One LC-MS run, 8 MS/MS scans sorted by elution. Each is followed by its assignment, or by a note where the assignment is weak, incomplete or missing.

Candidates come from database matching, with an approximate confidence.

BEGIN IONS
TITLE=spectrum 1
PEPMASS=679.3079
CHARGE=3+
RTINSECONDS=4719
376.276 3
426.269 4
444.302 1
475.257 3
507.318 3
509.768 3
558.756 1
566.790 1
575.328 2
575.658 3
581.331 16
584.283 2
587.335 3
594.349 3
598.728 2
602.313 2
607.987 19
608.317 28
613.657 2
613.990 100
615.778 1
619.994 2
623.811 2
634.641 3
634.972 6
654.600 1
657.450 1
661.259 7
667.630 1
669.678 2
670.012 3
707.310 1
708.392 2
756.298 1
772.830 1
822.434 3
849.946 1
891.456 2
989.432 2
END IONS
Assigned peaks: y(1) at 376.276 | y(2) at 507.318 | y(3) at 594.349 | y(4) at 708.392 | y(5) at 822.434 | y(6) at 989.432 | b(2) at 444.302 | y(6)-H3PO4 at 891.456 | b(6)-H3PO4^2+ at 475.257 | b(7)-H3PO4^2+ at 558.756 | b(8)-H3PO4^2+ at 615.778 | b(10)-H2O^2+ at 756.298
Best candidate: (+229.16)-TLS(+79.97)RS(+79.97)LS(+79.97)NNSMK(+229.16) (moderate); else (+229.16)-T(+79.97)LS(+79.97)RSLS(+79.97)NNSMK(+229.16) (very low); else (+229.16)-T(+79.97)LSRS(+79.97)LS(+79.97)NNSMK(+229.16) (very low)
The fragments leave the site open.
Protein's organism: Plasmodium falciparum

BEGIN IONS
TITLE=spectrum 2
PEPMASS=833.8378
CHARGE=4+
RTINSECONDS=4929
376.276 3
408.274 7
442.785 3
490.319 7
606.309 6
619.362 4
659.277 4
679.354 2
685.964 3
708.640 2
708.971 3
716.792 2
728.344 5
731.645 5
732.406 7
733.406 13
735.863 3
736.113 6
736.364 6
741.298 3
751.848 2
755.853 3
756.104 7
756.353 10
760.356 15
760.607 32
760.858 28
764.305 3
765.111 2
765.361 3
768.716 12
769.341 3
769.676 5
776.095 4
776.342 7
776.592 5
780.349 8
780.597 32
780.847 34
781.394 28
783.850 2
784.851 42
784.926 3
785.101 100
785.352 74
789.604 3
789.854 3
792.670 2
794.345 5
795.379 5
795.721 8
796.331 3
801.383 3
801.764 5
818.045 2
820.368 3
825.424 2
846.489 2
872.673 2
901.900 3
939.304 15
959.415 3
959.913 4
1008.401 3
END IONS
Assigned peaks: y(1) at 376.276 | y(2) at 490.319 | y(3) at 619.362 | y(4) at 733.406 | y(5) at 846.489 | y(8)^2+ at 659.277 | y(9)^2+ at 716.792 | b(3)^2+ at 408.274 | b(6)^2+ at 606.309 | b(8)^2+ at 728.344 | b(12)^2+ at 1008.401 | b(4)-H3PO4^2+ at 442.785 | b(8)-H3PO4^2+ at 679.354 | b(10)-H3PO4^2+ at 820.368 | b(11)-H3PO4^2+ at 901.900 | b(12)-H3PO4^2+ at 959.415 | b(12)-H3PO4^2+ isotope at 959.913
Best candidate: (+229.16)-IK(+229.16)DS(+79.97)NDEDDS(+79.97)YDHS(+79.97)S(+79.97)INENK(+229.16) (high)
Error: +0.1 ppm; Intensity explained: 12%; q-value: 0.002; Protein's organism: Plasmodium falciparum

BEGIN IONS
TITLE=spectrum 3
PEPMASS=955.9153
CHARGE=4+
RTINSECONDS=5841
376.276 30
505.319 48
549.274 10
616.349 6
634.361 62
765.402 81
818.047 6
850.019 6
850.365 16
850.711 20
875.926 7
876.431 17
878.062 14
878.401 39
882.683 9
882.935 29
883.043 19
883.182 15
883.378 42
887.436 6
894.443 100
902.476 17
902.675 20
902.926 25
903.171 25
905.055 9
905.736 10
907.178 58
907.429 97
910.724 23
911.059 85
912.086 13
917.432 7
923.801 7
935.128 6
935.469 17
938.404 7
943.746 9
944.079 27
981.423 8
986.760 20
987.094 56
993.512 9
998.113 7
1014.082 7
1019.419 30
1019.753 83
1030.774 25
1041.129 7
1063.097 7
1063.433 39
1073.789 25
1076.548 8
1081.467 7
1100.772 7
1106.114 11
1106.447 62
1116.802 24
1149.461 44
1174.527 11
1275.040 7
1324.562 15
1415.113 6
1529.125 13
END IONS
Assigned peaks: y(1) at 376.276 | y(2) at 505.319 | y(3) at 634.361 | y(4) at 765.402 | y(5) at 894.443 | y(6) at 993.512 | y(7) at 1174.527 | b(5)^2+ at 549.274 | b(8)^2+ at 875.926 | b(14)^3+ at 850.019 | b(15)^3+ at 883.043 | b(18)^3+ at 1019.419 | b(19)^3+ at 1063.097 | b(20)^3+ at 1106.114 | y(3)-H2O at 616.349 | y(5)-H2O at 876.431 | y(7)-H3PO4 at 1076.548 | b(17)-H3PO4^2+ at 1415.113 | b(15)^3+ isotope at 883.378 | b(18)^3+ isotope at 1019.753
Best candidate: (+229.16)-NK(+229.16)NS(+79.97)DK(+229.16)S(+79.97)ET(+79.97)NDEEEVT(+79.97)VEMEEK(+229.16) (high)
Error: +0.5 ppm; Intensity explained: 37%; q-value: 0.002; Protein's organism: Plasmodium falciparum

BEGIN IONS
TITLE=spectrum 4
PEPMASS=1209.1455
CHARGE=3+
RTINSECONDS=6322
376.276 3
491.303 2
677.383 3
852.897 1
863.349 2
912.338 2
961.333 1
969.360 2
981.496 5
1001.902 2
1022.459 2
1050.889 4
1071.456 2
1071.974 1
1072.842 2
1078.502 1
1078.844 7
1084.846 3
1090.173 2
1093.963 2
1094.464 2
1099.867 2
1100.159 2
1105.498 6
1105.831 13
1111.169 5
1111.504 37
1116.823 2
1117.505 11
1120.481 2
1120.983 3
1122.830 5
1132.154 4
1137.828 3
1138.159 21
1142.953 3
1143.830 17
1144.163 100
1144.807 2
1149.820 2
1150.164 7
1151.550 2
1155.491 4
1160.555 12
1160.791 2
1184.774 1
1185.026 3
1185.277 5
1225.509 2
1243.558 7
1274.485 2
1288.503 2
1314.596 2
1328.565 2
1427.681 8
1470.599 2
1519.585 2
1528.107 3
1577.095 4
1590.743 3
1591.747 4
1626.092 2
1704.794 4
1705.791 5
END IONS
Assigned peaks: y(1) at 376.276 | y(2) at 491.303 | y(3) at 677.383 | y(13)^2+ at 961.333 | b(7) at 981.496 | b(9) at 1243.558 | b(10) at 1314.596 | b(11) at 1427.681 | b(12) at 1590.743 | b(13) at 1704.794 | b(13)^2+ at 852.897 | b(18)^2+ at 1120.481 | y(8)-H3PO4 at 1288.503 | y(13)-H3PO4^2+ at 912.338 | y(14)-H3PO4^2+ at 969.360 | y(15)-H3PO4^2+ at 1050.889 | y(17)-H3PO4^2+ at 1142.953 | b(8)-NH3 at 1111.504 | b(18)^2+ isotope at 1120.983 | b(12) isotope at 1591.747 | b(13) isotope at 1705.791
Best candidate: (+229.16)-HIGNTNDM(+15.99)DAIYNGPS(+79.97)DVS(+79.97)HGS(+79.97)T(+79.97)WDK(+229.16) (high)
Error: +0.9 ppm; Intensity explained: 27%; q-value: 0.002; Protein's organism: Plasmodium falciparum

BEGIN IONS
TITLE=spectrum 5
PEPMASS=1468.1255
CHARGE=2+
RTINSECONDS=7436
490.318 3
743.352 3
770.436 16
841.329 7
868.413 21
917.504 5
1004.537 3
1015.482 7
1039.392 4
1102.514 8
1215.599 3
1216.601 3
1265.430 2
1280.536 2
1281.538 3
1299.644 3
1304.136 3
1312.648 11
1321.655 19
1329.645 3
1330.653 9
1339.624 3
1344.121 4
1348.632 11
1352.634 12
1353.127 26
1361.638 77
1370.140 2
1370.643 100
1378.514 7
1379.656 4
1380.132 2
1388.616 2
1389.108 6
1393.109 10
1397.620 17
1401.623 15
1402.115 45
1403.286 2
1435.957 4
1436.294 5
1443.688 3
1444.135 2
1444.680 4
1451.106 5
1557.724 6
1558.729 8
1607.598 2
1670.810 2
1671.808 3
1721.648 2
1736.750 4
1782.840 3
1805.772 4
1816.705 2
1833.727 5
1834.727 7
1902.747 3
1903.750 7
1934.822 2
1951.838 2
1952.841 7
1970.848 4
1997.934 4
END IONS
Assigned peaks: y(2) at 490.318 | y(5) at 868.413 | y(6) at 1015.482 | y(7) at 1102.514 | y(8) at 1215.599 | y(9) at 1329.645 | y(10) at 1443.688 | y(11) at 1557.724 | y(12) at 1670.810 | b(5) at 841.329 | b(8) at 1265.430 | b(9) at 1378.514 | b(13) at 1833.727 | y(5)-H3PO4 at 770.436 | y(6)-H3PO4 at 917.504 | y(7)-H3PO4 at 1004.537 | b(5)-H3PO4 at 743.352 | b(7)-H3PO4 at 1039.392 | b(9)-H3PO4 at 1280.536 | b(13)-NH3 at 1816.705 | b(14)-H2O at 1902.747 | y(8) isotope at 1216.601 | b(9)-H3PO4 isotope at 1281.538 | y(10) isotope at 1444.680 | y(11) isotope at 1558.729 | y(12) isotope at 1671.808 | b(13) isotope at 1834.727 | b(14)-H2O isotope at 1903.750
Best candidate: (+229.16)-NTS(+79.97)NDS(+79.97)EQINNNLSFPNS(+79.97)NK(+229.16) (low); else (+229.16)-NT(+79.97)SNDS(+79.97)EQINNNLSFPNS(+79.97)NK(+229.16) (low)
The fragments leave the site open.
Protein's organism: Plasmodium falciparum

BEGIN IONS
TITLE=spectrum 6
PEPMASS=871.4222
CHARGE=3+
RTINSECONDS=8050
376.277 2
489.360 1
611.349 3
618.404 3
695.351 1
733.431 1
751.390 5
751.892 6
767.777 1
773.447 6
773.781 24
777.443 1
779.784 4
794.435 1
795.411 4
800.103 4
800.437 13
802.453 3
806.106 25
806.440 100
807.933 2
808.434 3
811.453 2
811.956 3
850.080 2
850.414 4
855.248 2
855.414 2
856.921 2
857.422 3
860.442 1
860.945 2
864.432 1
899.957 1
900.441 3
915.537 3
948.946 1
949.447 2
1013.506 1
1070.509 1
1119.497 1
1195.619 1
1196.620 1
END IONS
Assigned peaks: y(1) at 376.277 | y(2) at 489.360 | y(3) at 618.404 | y(4) at 733.431 | y(6) at 1013.506 | b(5) at 795.411 | b(10)^2+ at 856.921 | y(5)-H3PO4 at 802.453 | y(6)-H3PO4 at 915.537 | y(8)-H3PO4 at 1195.619 | y(10)-H3PO4^2+ at 860.442 | b(6)-H3PO4 at 864.432 | b(7)-H3PO4^2+ at 611.349 | b(9)-H3PO4^2+ at 751.390 | b(10)-H3PO4^2+ at 807.933 | b(12)-H3PO4^2+ at 948.946 | b(9)-H3PO4^2+ isotope at 751.892 | b(10)-H3PO4^2+ isotope at 808.434 | b(10)^2+ isotope at 857.422 | y(10)-H3PO4^2+ isotope at 860.945 | b(12)-H3PO4^2+ isotope at 949.447 | y(8)-H3PO4 isotope at 1196.620
Best candidate: (+229.16)-SYSLDS(+79.97)K(+229.16)S(+79.97)IIS(+79.97)DELK(+229.16) (very high)
Error: +0.1 ppm; Intensity explained: 21%; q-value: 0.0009; Protein's organism: Plasmodium falciparum

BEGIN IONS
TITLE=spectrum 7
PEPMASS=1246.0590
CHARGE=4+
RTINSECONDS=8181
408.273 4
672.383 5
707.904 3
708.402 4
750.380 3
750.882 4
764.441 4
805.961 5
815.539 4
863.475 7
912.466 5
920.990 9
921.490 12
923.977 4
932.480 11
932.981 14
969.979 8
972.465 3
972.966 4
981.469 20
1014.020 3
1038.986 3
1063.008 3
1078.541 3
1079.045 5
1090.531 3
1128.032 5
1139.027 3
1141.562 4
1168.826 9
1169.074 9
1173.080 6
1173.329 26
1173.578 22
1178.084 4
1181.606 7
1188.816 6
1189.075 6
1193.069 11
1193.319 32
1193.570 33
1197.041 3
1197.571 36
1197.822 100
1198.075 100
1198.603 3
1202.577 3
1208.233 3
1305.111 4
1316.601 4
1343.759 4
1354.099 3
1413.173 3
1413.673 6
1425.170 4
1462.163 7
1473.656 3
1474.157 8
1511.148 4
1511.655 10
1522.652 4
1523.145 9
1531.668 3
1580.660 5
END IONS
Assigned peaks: y(8)^2+ at 750.380 | y(12)^2+ at 981.469 | y(13)^2+ at 1038.986 | y(15)^2+ at 1139.027 | b(3) at 815.539 | b(3)^2+ at 408.273 | b(8) at 1343.759 | b(8)^2+ at 672.383 | b(9)^2+ at 707.904 | b(10)^2+ at 764.441 | b(12)^2+ at 912.466 | b(13)^2+ at 969.979 | b(15)^2+ at 1063.008 | y(12)-H3PO4^2+ at 932.480 | y(12)-H2O^2+ at 972.465 | y(12)-NH3^2+ at 972.966 | b(11)-H3PO4^2+ at 805.961 | b(12)-H3PO4^2+ at 863.475 | b(13)-H3PO4^2+ at 920.990 | b(15)-H3PO4^2+ at 1014.020 | b(16)-H3PO4^2+ at 1078.541 | b(9)^2+ isotope at 708.402 | y(8)^2+ isotope at 750.882 | b(13)-H3PO4^2+ isotope at 921.490 | y(12)-H3PO4^2+ isotope at 932.981 | b(16)-H3PO4^2+ isotope at 1079.045
Best candidate: (+229.16)-LK(+229.16)DEGNVEALT(+79.97)DDGEEGS(+79.97)INEADPYSDYFSSDS(+79.97)K(+229.16)K(+229.16) (very low); else (+229.16)-LK(+229.16)DEGNVEALT(+79.97)DDGEEGS(+79.97)INEADPYSDYFSS(+79.97)DSK(+229.16)K(+229.16) (very low); else (+229.16)-LK(+229.16)DEGNVEALT(+79.97)DDGEEGS(+79.97)INEADPYSDYFS(+79.97)SDSK(+229.16)K(+229.16) (very low)
The fragments leave the site open.

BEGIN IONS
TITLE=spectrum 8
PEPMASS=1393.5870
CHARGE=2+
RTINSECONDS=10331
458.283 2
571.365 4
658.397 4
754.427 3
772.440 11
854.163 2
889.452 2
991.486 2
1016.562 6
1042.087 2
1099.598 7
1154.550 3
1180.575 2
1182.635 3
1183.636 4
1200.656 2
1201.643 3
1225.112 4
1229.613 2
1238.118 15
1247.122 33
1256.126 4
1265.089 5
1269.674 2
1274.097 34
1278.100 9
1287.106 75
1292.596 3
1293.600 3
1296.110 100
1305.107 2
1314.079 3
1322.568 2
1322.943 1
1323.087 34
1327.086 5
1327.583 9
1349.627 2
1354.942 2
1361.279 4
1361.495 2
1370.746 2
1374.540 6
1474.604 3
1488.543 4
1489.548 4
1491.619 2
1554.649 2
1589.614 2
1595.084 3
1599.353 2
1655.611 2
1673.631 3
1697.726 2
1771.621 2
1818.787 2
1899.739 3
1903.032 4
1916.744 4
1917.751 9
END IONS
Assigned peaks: y(6) at 991.486 | y(7) at 1154.550 | y(9) at 1488.543 | y(10) at 1589.614 | b(2) at 458.283 | b(3) at 571.365 | b(4) at 658.397 | b(5) at 772.440 | b(7) at 1016.562 | y(10)-H3PO4 at 1491.619 | y(13)-H3PO4 at 1916.744 | b(5)-H2O at 754.427 | b(8)-H3PO4 at 1099.598 | b(9)-H3PO4 at 1200.656 | b(12)-H3PO4 at 1697.726 | y(9) isotope at 1489.548
Best candidate: (+229.16)-DILSNPFT(+79.97)TS(+79.97)S(+79.97)YNEENEK(+229.16) (moderate)

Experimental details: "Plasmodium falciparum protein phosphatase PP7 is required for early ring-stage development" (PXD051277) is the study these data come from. Sample organism: Plasmodium falciparum 3D7. Experimental condition: strain: 3D7 DiCre PP7-HA:loxP; material: schizonts (saponin-lysed parasite pellet); medium: RPMI 1640 with Albumax II in human erythrocytes; extract: SMOAC phosphopeptide enrichment, basic reversed-phase fractionation; tmt channels: vehicle (DMSO) vs rapamycin-induced PP7 disruption, 5 each; fraction: fraction 4. The protease here was trypsin. The measurements used Orbitrap Eclipse as the mass spectrometer and CID for fragmentation.